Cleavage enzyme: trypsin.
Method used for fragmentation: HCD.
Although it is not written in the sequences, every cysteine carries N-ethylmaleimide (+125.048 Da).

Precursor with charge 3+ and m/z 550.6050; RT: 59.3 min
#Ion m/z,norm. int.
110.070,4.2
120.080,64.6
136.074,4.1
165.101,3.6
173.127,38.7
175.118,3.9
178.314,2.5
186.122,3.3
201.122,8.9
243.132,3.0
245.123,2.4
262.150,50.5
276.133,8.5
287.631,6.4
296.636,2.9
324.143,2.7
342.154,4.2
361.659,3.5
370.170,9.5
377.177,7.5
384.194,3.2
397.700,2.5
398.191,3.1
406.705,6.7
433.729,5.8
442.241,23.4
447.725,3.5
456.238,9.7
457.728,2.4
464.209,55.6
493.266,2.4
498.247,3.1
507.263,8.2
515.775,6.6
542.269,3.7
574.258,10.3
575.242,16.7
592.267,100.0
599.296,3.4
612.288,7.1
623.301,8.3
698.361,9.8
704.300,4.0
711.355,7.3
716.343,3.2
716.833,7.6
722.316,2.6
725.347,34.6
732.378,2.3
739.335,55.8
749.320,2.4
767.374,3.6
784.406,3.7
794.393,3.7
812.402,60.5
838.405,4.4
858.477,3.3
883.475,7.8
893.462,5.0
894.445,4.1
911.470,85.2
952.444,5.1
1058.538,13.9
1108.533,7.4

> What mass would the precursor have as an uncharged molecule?
Neutral mass = 3 × (m/z − 1.00728) = 1648.793 Da.

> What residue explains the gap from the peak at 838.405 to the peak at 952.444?
Gap 114.039: asparagine (N), residue mass 114.043.

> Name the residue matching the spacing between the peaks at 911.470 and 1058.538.
Measured gap 147.068 versus residue mass 147.068: a match to phenylalanine (F).

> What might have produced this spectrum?
1. SLGFHGVNVFQSDSR (secure)

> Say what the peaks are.
110.070 [imm. H]; 120.080 [imm. F]; 173.127 [a2]; 175.118 [y1]; 201.122 [b2]; 245.123 [y2-17]; 262.150 [y2]; 276.133 [int(FQ)]; 287.631 [y5-18^2]; 296.636 [y5^2]; 342.154 [int(GFH)]; 361.659 [y6-17^2]; 370.170 [y6^2]; 377.177 [y3]; 397.700 [b8-18^2]; 398.191 [b8-17^2]; 406.705 [b8^2]; 447.725 [b9-17^2]; 456.238 [b9^2]; 464.209 [y4]; 542.269 [b5]; 574.258 [y5-18]; 575.242 [y5-17]; 592.267 [y5]; 599.296 [b6]; 623.301 [y11^2]; 698.361 [b7]; 716.343 [y13-18^2]; 716.833 [y13-17^2]; 725.347 [y13^2]; 739.335 [y6]; 784.406 [a8]; 794.393 [b8-18]; 812.402 [b8]; 838.405 [y7]; 883.475 [a9]; 893.462 [b9-18]; 894.445 [b9-17]; 911.470 [b9]; 952.444 [y8]; 1058.538 [b10]; 1108.533 [y10]

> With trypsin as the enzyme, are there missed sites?
The peptide contains none.

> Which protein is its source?
5'-3' exoribonuclease 1 (RHTO0S_03e09362g, A0A061ALG1, Rhodotorula toruloides), residues 825 to 839 (other genes whose proteins hold it: 3).

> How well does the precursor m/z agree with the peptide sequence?
The expected m/z is 550.6059, making the error -1.6 ppm.